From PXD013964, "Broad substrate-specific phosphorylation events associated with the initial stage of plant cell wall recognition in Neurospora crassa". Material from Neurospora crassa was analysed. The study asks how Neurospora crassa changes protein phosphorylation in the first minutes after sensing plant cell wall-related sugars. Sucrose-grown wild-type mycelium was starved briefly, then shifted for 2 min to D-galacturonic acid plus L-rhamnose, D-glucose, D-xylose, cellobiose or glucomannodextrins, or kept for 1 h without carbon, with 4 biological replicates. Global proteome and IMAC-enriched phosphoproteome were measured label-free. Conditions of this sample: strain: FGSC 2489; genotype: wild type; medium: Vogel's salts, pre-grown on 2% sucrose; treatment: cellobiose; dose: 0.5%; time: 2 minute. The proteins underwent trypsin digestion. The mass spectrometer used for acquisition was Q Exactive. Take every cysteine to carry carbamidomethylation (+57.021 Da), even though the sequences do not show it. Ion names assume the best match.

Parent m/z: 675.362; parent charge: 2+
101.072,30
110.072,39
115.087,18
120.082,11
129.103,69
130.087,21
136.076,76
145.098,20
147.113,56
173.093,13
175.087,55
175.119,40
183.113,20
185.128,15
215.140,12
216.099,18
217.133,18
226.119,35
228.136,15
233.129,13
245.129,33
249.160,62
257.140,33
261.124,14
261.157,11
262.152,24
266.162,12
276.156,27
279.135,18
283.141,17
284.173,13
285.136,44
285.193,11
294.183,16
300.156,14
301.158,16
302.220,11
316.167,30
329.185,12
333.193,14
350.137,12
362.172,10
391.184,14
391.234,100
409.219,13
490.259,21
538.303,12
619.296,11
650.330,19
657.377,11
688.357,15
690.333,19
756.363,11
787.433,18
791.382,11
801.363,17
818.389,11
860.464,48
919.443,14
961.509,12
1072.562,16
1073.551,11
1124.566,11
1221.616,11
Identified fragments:
136.076: imm. Y
860.464: y8
175.119: y1
490.259: b4
650.330: y6
409.219: y3
961.509: y9
1221.616: y11
1124.566: y10
ID: KPYTPIPGSYAR - very strong
Mods: none
Molecular formula: C63H96N16O17
Theoretical neutral mass: 1348.7139 Da
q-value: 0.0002
Order taken from the database: P5-I6, P7-S9, Y10-A11